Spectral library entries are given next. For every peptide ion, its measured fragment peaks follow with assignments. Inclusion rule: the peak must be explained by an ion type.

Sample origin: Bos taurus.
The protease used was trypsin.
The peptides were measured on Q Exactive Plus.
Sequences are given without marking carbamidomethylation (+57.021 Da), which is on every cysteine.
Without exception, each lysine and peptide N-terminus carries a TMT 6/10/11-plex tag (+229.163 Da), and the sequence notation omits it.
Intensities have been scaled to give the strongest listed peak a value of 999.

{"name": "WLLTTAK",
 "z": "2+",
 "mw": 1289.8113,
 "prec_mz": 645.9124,
 "MZ": [230.170, 376.275, 416.248, 529.332, 159.091, 649.411, 447.312, 388.254, 762.491, 642.418, 875.577, 548.366, 501.340, 743.463],
 "RelativeIntensity": [999, 264, 242, 183, 144, 122, 102, 101, 99, 92, 86, 63, 49, 48],
 "ion": ["cleaved tag", "y1", "b1", "b2", "immonium W", "y4", "y2", "a1", "y5", "b3", "y6", "y3", "a2", "b4"]}
Assignment confidence: high, 99%